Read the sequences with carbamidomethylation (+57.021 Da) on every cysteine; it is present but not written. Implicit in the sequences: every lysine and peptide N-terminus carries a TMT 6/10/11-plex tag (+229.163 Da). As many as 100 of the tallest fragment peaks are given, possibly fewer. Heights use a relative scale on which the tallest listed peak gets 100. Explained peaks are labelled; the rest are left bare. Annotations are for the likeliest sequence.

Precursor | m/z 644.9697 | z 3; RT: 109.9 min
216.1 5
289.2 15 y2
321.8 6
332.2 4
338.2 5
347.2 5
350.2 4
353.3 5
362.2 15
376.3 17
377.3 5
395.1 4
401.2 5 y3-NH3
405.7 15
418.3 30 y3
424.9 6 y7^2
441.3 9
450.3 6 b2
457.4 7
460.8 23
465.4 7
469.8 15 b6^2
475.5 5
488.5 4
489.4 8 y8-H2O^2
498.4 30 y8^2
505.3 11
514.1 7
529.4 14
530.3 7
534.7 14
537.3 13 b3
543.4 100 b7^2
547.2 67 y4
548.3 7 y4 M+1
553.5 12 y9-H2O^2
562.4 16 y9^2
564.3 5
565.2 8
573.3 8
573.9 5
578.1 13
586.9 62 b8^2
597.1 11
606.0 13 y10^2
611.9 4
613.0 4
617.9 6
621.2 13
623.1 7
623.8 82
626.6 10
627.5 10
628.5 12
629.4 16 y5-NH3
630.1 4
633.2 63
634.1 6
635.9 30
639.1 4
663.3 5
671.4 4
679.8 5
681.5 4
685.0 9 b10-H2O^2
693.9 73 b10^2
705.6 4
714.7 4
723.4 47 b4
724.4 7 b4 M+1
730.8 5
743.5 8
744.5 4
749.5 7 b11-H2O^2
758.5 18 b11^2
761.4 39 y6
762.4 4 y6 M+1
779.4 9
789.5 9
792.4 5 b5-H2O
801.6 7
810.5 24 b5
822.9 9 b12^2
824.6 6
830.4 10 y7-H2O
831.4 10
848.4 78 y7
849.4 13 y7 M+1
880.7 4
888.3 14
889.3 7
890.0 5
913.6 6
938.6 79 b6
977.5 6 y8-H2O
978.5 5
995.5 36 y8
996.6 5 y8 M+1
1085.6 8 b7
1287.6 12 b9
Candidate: GYSWSQFSDVEENR - very high, 99%
Modifications: only the fixed ones; Monoisotopic mass: 1931.8853 Da; Matched intensity: 59%; Bond coverage: 11 of 13; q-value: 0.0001; Taxon: Homo sapiens; Measured neutral mass: 1931.887 Da; Stretches of unproven order: G1-Y2, N13-R14

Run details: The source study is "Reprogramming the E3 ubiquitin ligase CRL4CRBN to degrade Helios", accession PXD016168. Sample species: Homo sapiens. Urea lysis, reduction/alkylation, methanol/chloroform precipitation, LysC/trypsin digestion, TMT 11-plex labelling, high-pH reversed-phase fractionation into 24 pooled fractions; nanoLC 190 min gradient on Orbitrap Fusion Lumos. The sample: run type: fraction series; strain: Jurkat; material: cells; health: T-cell acute lymphoblastic leukemia cell line; time: 4 hours; tmt channels: vehicle (DMSO) x3, ALV1 1 µM, ALV2 1 µM; fraction: 19. Protease for the digest: trypsin. Tandem mass spectra were obtained on Orbitrap Fusion Lumos by means of CID fragmentation. Fragments were measured at unit resolution, so match them within 0.5 m/z.